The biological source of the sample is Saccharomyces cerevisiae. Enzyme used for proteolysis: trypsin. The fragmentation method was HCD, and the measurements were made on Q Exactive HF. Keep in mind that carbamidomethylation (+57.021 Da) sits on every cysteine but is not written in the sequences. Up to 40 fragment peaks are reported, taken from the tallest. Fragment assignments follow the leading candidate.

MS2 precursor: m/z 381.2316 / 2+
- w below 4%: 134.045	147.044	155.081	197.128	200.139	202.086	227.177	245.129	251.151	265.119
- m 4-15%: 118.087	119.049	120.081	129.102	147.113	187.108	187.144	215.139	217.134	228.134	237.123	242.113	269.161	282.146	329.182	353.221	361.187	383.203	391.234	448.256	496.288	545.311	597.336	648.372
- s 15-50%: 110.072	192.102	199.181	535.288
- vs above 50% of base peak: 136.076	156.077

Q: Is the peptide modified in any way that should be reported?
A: No reportable modification.

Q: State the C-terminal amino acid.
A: Lysine, symbol K.

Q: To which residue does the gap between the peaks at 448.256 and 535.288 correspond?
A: Between the peaks lies a gap of 87.032, matching serine (S), for which the residue mass is 87.032.

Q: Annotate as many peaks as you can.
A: 147.113 is y1, 391.234 is y3, 448.256 is y4, 535.288 is y5, 648.372 is y6, 227.177 is b2, 129.102 is y1-H2O, 353.221 is b4-H2O, 597.336 is b6-H2O, 199.181 is a2, 242.113 is int. SGP, 120.081 is Imm-F

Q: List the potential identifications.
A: LISGPFK
Est. probability: 0.99

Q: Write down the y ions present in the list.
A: y1, y3, y4, y5 and y6.

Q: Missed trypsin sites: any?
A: There are none.

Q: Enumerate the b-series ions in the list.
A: b2.